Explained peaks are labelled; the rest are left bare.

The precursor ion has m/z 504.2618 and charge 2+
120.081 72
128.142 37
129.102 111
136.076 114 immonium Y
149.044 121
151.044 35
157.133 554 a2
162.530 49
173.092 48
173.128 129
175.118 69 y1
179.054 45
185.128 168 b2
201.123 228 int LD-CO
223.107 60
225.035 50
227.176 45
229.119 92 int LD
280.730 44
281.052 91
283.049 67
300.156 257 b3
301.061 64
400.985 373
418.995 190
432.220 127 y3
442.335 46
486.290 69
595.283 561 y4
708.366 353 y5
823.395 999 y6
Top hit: ALDIYQER
Reliability: 99%
Other candidates: -
Monoisotopic mass: 1006.5084 Da
Matched intensity: 67%
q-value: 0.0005
Neutral mass: 1006.509 Da
Order not fixed by the main ion series: A1-L2, Q6-E7

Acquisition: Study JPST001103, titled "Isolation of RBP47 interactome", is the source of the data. Sample origin: Arabidopsis thaliana. Recorded for this sample: material: leaf; extract: anti-GFP immunoprecipitate, on-bead tryptic digest. Enzymatic digestion was performed using trypsin. Data were collected on LTQ Orbitrap.